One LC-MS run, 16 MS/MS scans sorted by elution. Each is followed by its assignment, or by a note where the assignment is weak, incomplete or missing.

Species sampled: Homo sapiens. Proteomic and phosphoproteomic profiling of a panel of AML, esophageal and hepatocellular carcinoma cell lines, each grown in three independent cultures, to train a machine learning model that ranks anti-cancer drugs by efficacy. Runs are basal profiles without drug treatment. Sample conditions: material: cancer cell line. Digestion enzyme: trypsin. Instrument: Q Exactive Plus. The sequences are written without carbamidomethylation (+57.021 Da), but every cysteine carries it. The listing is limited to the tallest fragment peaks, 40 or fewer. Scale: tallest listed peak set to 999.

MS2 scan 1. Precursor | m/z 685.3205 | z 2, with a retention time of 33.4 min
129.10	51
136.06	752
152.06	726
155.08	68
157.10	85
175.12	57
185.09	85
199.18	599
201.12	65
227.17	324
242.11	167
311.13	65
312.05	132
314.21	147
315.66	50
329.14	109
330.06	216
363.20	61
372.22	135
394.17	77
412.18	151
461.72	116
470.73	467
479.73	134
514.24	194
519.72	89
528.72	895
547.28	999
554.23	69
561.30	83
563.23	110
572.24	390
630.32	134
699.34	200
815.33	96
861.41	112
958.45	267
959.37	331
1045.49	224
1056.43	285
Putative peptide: IISPGSST[Phospho]PSSTR [fairly high]
Molecular formula: C53H93N16O24P
Calculated mass: 1368.6286 Da
Protein's organism: Homo sapiens
Peak labels: internal-PG at 155.08, internal-SP-CO at 157.10, y1 at 175.12, internal-SP at 185.09, a2 at 199.18, internal-IS at 201.12, b2 at 227.17, internal-SPG at 242.11, b3 at 314.21, y6-H3PO4^2+ at 315.66, internal-SPGS at 329.14, y3 at 363.20, y10-H3PO4^2+ at 479.73, y10-H2O^2+ at 519.72, y10^2+ at 528.72, y5 at 547.28, y11-H2O^2+ at 563.23, y11^2+ at 572.24, y6-H3PO4 at 630.32, y7 at 815.33, y9-H3PO4 at 861.41, y10-H3PO4 at 958.45, y9 at 959.37, y11-H3PO4 at 1045.49, y10 at 1056.43

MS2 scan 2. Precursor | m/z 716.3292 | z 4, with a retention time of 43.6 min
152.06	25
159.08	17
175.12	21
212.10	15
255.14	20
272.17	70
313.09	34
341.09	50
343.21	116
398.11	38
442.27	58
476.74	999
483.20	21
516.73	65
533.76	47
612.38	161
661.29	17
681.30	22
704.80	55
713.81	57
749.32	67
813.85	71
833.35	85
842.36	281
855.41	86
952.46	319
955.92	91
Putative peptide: TGSGGPGNHPHGPDASAEGLNPY[Phospho]GLVAPR [fairly high]
Molecular formula: C119H181N38O43P
Calculated mass: 2861.2882 Da
Protein's organism: Homo sapiens
Peak labels: b2 at 159.08, y1 at 175.12, internal-NP at 212.10, y2-NH3 at 255.14, y2 at 272.17, internal-PY[Phospho]-CO at 313.09, internal-PY[Phospho] at 341.09, y3 at 343.21, internal-PY[Phospho]G at 398.11, y4 at 442.27, y8^2+ at 476.74, y9^2+ at 533.76, y6 at 612.38, b15-H2O^2+ at 661.29, internal-PY[Phospho]GLVA at 681.30, b16-H2O^2+ at 704.80, b16^2+ at 713.81, b17^2+ at 749.32, b18^2+ at 813.85, b19-H2O^2+ at 833.35, b19^2+ at 842.36, y7 at 855.41, y8 at 952.46, b21^2+ at 955.92

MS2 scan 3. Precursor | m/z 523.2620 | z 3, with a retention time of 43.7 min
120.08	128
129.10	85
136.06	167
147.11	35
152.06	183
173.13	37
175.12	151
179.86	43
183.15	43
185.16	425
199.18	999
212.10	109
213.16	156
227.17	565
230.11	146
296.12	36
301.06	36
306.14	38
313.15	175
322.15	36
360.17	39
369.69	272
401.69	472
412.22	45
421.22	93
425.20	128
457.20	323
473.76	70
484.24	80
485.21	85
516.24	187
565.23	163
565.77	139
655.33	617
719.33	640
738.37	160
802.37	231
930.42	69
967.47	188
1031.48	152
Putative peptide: ILIVTQT[Phospho]PHYM[Oxidation]R [high]
Molecular formula: C67H111N18O21PS
Calculated mass: 1566.7630 Da
Protein's organism: Homo sapiens
Peak labels: y1 at 175.12, internal-IV-CO at 185.16, a2 at 199.18, internal-TQ-H2O at 212.10, internal-IV at 213.16, b2 at 227.17, internal-TQ at 230.11, y2 at 322.15, y5^2+ at 360.17, y6-H3PO4^2+ at 401.69, y3-CH4SO at 421.22, y3 at 485.21, y8-H3PO4^2+ at 516.24, y8^2+ at 565.23, y9-H3PO4^2+ at 565.77, y5-CH4SO at 655.33, y5 at 719.33, y6-H3PO4 at 802.37, y7-H3PO4 at 930.42, y8-H3PO4 at 1031.48

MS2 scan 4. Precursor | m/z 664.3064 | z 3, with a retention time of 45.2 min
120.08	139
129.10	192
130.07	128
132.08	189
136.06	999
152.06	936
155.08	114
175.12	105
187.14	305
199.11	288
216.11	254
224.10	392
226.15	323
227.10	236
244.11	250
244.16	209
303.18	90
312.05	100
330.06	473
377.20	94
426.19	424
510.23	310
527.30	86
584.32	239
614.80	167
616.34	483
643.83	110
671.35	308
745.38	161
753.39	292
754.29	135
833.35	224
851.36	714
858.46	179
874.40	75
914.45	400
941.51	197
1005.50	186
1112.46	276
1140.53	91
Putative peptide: GWSGPKPGFPEPTNNT[Phospho]PK [low]
Peak labels: imm F at 120.08, y1-H2O at 129.10, a2 at 216.11, y2-H2O at 226.15, b2 at 244.11, y2 at 244.16, y7-H3PO4^2+ at 377.20, y7^2+ at 426.19, internal-PKPGF at 527.30, y7-H3PO4 at 753.39, y7-H2O at 833.35, y7 at 851.36, y16^2+ at 874.40, b9 at 914.45, b11 at 1140.53

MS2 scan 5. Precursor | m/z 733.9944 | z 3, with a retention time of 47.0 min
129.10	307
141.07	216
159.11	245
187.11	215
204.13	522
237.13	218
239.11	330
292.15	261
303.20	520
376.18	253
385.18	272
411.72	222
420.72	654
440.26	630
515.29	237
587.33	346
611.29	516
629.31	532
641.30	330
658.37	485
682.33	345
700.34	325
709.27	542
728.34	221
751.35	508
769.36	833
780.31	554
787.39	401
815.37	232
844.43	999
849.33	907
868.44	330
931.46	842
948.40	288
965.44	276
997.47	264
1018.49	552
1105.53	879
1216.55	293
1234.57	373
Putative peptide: HTFS[Phospho]GVASVESSSGEAFHVGK [fairly high] or HTFSGVAS[Phospho]VESSSGEAFHVGK [very low] or HT[Phospho]FSGVASVESSSGEAFHVGK [very low]
Molecular formula: C92H139N26O35P
Calculated mass: 2198.9634 Da
Protein's organism: Bos taurus
Peak labels (first sequence): y1-H2O at 129.10, y2-NH3 at 187.11, y2 at 204.13, internal-HV at 237.13, b2 at 239.11, y3 at 303.20, b8-H3PO4^2+ at 385.18, y4 at 440.26, y5 at 587.33, b6-H3PO4 at 611.29, y6 at 658.37, b7-H3PO4 at 682.33, b6 at 709.27, b8-H3PO4 at 769.36, b7 at 780.31, y8 at 844.43, b8-H2O at 849.33, y9 at 931.46, b9-H2O at 948.40, b10-H3PO4 at 997.47, y10 at 1018.49, y11 at 1105.53, y12-H2O at 1216.55, y12 at 1234.57

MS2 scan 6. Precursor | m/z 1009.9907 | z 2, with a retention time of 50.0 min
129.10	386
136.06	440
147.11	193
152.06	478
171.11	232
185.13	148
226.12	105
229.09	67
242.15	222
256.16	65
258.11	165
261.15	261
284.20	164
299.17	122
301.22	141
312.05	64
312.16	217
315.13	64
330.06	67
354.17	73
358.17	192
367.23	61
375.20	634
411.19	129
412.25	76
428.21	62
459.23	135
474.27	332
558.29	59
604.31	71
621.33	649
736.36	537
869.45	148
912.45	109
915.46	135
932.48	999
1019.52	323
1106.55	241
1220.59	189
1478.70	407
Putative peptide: LGLQEGSNNSSPVDFVNNK [high]
Molecular formula: C85H135N25O32
Calculated mass: 2017.9705 Da
Protein's organism: Homo sapiens
Peak labels: y1-H2O at 129.10, y1 at 147.11, b2 at 171.11, internal-NN at 229.09, internal-LQ at 242.15, internal-QE at 258.11, y2 at 261.15, b3 at 284.20, internal-GLQ at 299.17, internal-PVD at 312.16, internal-QEG at 315.13, y3-NH3 at 358.17, y3 at 375.20, b4 at 412.25, internal-GLQE at 428.21, internal-PVDF at 459.23, y4 at 474.27, internal-PVDFV at 558.29, y5-NH3 at 604.31, y5 at 621.33, y6 at 736.36, y8-NH3 at 915.46, y8 at 932.48, y9 at 1019.52, y10 at 1106.55, y11 at 1220.59

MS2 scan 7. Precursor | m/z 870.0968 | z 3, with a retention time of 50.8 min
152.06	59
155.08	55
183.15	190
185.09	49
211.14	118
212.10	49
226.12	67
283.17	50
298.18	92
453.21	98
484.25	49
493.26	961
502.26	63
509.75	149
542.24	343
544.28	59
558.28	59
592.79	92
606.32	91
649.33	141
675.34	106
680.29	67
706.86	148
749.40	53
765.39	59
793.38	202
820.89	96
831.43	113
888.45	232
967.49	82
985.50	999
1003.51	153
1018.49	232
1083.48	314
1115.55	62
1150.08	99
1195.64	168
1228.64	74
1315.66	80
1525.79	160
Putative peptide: LPTTDGAHPQPISPIPGGVS[Phospho]SSGLSR [medium]
Peak labels: internal-PG at 155.08, a2 at 183.15, internal-SP at 185.09, b2 at 211.14, internal-PGG at 212.10, internal-PQ at 226.12, internal-PIS at 298.18, y11-H3PO4^2+ at 493.26, y5-NH3 at 502.26, b10^2+ at 509.75, y11^2+ at 542.24, b11^2+ at 558.28, y6 at 606.32, b13-H2O^2+ at 649.33, y7-H3PO4 at 675.34, b14^2+ at 706.86, a8 at 765.39, b8 at 793.38, y9-H3PO4 at 831.43, y10-H3PO4 at 888.45, y11-H3PO4 at 985.50, b10 at 1018.49, y11 at 1083.48, b11 at 1115.55, y13-H3PO4 at 1195.64, b12 at 1228.64, b13 at 1315.66, b15 at 1525.79

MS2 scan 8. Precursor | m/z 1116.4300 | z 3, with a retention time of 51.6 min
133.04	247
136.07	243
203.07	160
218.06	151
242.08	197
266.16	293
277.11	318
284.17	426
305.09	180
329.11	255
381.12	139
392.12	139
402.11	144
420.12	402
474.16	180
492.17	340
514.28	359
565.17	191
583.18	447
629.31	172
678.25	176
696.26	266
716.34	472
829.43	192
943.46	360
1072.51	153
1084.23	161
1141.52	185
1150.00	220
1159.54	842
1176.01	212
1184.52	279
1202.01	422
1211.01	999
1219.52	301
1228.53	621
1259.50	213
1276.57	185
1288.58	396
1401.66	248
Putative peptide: DSGCYISS[Phospho]GNS[Phospho]DNGKEDLESENLSDMVHK [low] or DSGCYIS[Phospho]SGNS[Phospho]DNGKEDLESENLSDMVHK [very low] or DSGCYIS[Phospho]S[Phospho]GNSDNGKEDLESENLSDMVHK [very low]
Protein's organism: Homo sapiens
Peak labels (first sequence): imm C(cam) at 133.04, imm Y at 136.07, b2 at 203.07, internal-GC at 218.06, b3-H2O at 242.08, y2-H2O at 266.16, y2 at 284.17, internal-SGC at 305.09, internal-GCY at 381.12, a4 at 392.12, b4-H2O at 402.11, b4 at 420.12, y4 at 514.28, b5-H2O at 565.17, b5 at 583.18, y5 at 629.31, b6-H2O at 678.25, b6 at 696.26, y6 at 716.34, y8 at 943.46, y9 at 1072.51, y10 at 1159.54, y11 at 1288.58, y12 at 1401.66

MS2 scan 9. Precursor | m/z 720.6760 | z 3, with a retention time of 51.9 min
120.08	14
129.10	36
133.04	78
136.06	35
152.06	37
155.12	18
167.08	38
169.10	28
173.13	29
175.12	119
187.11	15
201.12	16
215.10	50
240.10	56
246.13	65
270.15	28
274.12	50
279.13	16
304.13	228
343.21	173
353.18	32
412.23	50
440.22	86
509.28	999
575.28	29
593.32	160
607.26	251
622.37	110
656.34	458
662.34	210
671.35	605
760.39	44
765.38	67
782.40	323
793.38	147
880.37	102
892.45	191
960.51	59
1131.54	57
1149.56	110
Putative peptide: VDSPSHGLVTSSLCIPS[Phospho]PAR [fairly high]
Molecular formula: C88H147N26O33PS
Calculated mass: 2159.0082 Da
Protein's organism: Homo sapiens
Peak labels: imm C(cam) at 133.04, internal-PA at 169.10, internal-VT-CO at 173.13, y1 at 175.12, a2 at 187.11, internal-VT at 201.12, b2 at 215.10, internal-LC-CO at 246.13, internal-LC at 274.12, y5^2+ at 304.13, y3 at 343.21, y4-H3PO4 at 412.23, y5-H3PO4 at 509.28, b12-H2O^2+ at 575.28, y5 at 607.26, y6-H3PO4 at 622.37, a8 at 765.38, y7-H3PO4 at 782.40, b8 at 793.38, y7 at 880.37, b9 at 892.45, b12-H2O at 1149.56

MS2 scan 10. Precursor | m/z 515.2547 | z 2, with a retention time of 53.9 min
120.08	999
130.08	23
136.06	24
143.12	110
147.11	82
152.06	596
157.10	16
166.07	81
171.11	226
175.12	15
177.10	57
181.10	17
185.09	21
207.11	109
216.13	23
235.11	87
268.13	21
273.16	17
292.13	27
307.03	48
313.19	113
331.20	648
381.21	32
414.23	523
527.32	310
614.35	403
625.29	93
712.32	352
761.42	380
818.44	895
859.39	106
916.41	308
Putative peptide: LGFSLT[Phospho]PSK [high]
Molecular formula: C44H73N10O16P
Calculated mass: 1028.4944 Da
Protein's organism: Homo sapiens
Peak labels: imm F at 120.08, y1-NH3 at 130.08, a2 at 143.12, y1 at 147.11, internal-PS-CO at 157.10, b2 at 171.11, internal-PS at 185.09, internal-FS-CO at 207.11, y2-H2O at 216.13, internal-FS at 235.11, internal-GFS at 292.13, y3-H2O at 313.19, y3 at 331.20, y7-H3PO4^2+ at 381.21, y4-H3PO4 at 414.23, y5-H3PO4 at 527.32, y6-H3PO4 at 614.35, y5 at 625.29, y6 at 712.32, y7-H3PO4 at 761.42, y8-H3PO4 at 818.44, y7 at 859.39, y8 at 916.41

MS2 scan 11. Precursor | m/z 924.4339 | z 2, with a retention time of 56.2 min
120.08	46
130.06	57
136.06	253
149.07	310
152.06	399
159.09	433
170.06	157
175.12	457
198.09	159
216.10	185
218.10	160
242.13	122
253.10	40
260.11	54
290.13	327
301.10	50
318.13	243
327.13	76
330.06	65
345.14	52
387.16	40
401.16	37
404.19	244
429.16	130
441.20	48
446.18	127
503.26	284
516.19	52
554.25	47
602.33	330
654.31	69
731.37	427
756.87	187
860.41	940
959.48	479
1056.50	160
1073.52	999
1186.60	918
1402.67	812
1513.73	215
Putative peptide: WMQSELNVEEVVNDR [high]
Molecular formula: C78H122N22O28S
Calculated mass: 1846.8520 Da
Protein's organism: Homo sapiens
Peak labels: imm W at 159.09, y1 at 175.12, internal-QS-H2O at 198.09, internal-QS at 216.10, internal-MQ at 260.11, a2 at 290.13, b2 at 318.13, internal-QSE-H2O at 327.13, internal-QSE at 345.14, y3-NH3 at 387.16, y3 at 404.19, b3-NH3 at 429.16, b3 at 446.18, y4 at 503.26, b4-NH3 at 516.19, y5 at 602.33, y6 at 731.37, y13-H2O^2+ at 756.87, y7 at 860.41, y8 at 959.48, y9-NH3 at 1056.50, y9 at 1073.52, y10 at 1186.60, y12 at 1402.67

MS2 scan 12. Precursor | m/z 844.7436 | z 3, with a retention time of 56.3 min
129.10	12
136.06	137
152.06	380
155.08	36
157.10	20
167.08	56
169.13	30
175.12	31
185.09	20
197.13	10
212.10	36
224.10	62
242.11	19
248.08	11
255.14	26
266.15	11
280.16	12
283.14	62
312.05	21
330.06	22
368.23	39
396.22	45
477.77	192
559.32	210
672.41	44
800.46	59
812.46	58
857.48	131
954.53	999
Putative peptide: MTSS[Phospho]PVGPGTASAGPSLPGGALPTSVR [very low] or MTS[Phospho]SPVGPGTASAGPSLPGGALPTSVR [very low] or MTSSPVGPGTAS[Phospho]AGPSLPGGALPTSVR [very low] or MTSSPVGPGTASAGPS[Phospho]LPGGALPTSVR [very low]
Peak labels (first sequence): internal-VG-CO at 129.10, internal-GP at 155.08, internal-VG at 157.10, internal-PS-H2O at 167.08, internal-PV-CO at 169.13, y1 at 175.12, internal-PS at 185.09, internal-PV at 197.13, internal-GPG at 212.10, internal-GPS-H2O at 224.10, internal-GPS at 242.11, y5^2+ at 280.16, internal-PGGA at 283.14, internal-PGGAL at 396.22, y10^2+ at 477.77, y5 at 559.32, y6 at 672.41, y8 at 800.46, y9 at 857.48, y10 at 954.53

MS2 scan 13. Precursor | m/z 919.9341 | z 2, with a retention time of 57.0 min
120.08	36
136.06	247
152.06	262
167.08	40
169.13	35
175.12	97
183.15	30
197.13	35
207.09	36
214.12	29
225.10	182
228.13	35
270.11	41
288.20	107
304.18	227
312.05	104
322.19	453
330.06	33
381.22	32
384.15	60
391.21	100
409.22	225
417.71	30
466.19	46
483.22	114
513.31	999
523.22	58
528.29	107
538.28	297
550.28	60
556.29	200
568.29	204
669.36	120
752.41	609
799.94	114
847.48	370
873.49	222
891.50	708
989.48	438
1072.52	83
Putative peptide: ALHSFIT[Phospho]PPTT[Phospho]PQLR [fairly high] or ALHSFIT[Phospho]PPT[Phospho]TPQLR [very low]
Molecular formula: C77H125N21O27P2
Calculated mass: 1837.8529 Da
Protein's organism: Homo sapiens
Peak labels (first sequence): imm F at 120.08, y1 at 175.12, internal-HS-H2O at 207.09, internal-HS at 225.10, y2 at 288.20, b3-H2O at 304.18, b3 at 322.19, a4 at 381.22, b4-H2O at 391.21, b4 at 409.22, y4 at 513.31, a5 at 528.29, b5-H2O at 538.28, b5 at 556.29, b6 at 669.36, b7-H3PO4 at 752.41, y8-H3PO4 at 891.50, y8 at 989.48, y9-H3PO4 at 1072.52

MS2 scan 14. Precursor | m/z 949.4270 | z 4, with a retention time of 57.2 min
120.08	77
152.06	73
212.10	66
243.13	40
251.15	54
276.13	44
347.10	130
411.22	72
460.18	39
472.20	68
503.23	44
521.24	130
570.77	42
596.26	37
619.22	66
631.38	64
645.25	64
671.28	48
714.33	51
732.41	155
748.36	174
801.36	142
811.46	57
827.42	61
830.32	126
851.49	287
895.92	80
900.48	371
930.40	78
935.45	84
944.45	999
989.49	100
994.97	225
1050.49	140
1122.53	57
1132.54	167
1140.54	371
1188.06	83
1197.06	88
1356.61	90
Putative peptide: LHS[Phospho]SNPNLCADIEFQTPPSHLTDPLESSTDYTK [medium] or LHSS[Phospho]NPNLCADIEFQTPPSHLTDPLESSTDYTK [very low]
Protein's organism: Homo sapiens
Peak labels (first sequence): imm F at 120.08, internal-NP at 212.10, internal-IE at 243.13, b2 at 251.15, internal-FQ at 276.13, internal-CAD at 347.10, y3 at 411.22, internal-LCAD at 460.18, b8^2+ at 472.20, b9-H3PO4^2+ at 503.23, b5-H3PO4 at 521.24, y10^2+ at 570.77, b11-H3PO4^2+ at 596.26, b5 at 619.22, b11^2+ at 645.25, internal-PNLCAD at 671.28, y6 at 714.33, y7 at 801.36, b7 at 830.32, y16^2+ at 895.92, y8 at 930.40, y17-H2O^2+ at 935.45, y17^2+ at 944.45, y18^2+ at 994.97, y19-NH3^2+ at 1050.49, y10-H2O at 1122.53, y20^2+ at 1132.54, y10 at 1140.54, y21-H2O^2+ at 1188.06, y21^2+ at 1197.06, y12 at 1356.61

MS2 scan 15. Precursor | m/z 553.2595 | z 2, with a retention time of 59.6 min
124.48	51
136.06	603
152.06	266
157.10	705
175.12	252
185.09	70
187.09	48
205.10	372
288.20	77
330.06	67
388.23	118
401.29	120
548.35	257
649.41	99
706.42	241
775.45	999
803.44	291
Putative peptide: TMS[Phospho]GTFLLR [high]
Molecular formula: C45H77N12O16PS
Calculated mass: 1104.5039 Da
Protein's organism: Homo sapiens
Peak labels: y1 at 175.12, a2 at 205.10, y2 at 288.20, y7-H3PO4^2+ at 388.23, y3 at 401.29, y4 at 548.35, y5 at 649.41, y6 at 706.42, y7-H3PO4 at 775.45

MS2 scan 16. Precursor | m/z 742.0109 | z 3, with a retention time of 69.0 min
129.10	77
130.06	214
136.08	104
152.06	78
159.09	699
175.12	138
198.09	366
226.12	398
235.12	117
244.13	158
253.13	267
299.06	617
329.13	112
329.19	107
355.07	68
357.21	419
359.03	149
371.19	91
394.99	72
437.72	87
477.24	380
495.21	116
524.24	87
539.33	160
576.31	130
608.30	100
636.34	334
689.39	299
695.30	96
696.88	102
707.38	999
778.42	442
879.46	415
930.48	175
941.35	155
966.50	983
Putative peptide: VGS[Phospho]HPEGGASWLSTAANFLSR [medium] or VGSHPEGGAS[Phospho]WLSTAANFLSR [very low]
Protein's organism: Homo sapiens
Peak labels (first sequence): a2 at 129.10, imm W at 159.09, y1 at 175.12, b3-H3PO4 at 226.12, internal-HP at 235.12, internal-TAA at 244.13, b11-H3PO4^2+ at 524.24, y5 at 636.34, y6 at 707.38, y7 at 778.42, y8 at 879.46, b10-H2O at 941.35, y9 at 966.50